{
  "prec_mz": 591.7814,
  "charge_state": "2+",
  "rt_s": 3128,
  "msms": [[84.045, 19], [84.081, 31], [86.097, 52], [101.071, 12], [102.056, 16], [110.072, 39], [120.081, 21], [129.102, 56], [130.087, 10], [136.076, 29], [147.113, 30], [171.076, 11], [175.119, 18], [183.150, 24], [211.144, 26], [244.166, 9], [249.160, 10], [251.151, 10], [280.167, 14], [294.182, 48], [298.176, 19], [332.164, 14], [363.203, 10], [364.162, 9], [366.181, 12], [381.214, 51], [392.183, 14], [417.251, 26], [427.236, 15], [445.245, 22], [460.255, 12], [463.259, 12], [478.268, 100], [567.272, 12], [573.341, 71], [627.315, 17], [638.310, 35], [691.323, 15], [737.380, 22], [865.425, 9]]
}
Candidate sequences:
1. STEQVAAFC[Propionamide]R | toss-up
Annotation: 638.310: y(5) | 737.380: y(6) | 120.081: imm F | 84.045: imm E-H2O | 175.119: y(1) | 102.056: imm E | 101.071: imm Q | 567.272: y(4) | 171.076: b(2)-H2O

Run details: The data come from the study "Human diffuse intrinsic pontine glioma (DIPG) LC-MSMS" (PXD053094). The sample derives from Homo sapiens. Whole-cell lysates of DIPG cells immunoprecipitated with anti-Flag affinity gel, eluates run on SDS-PAGE, Coomassie-stained bands excised, in-gel digested and analysed by LC-MS/MS on a Q Exactive HF; database search against human UniProt at 1% FDR. Sample conditions: material: anti-Flag immunoprecipitate from whole-cell lysate; extract: Flag affinity pull-down, SDS-PAGE gel bands. Protease used: trypsin. MS/MS on Q Exactive HF, fragmentation by HCD.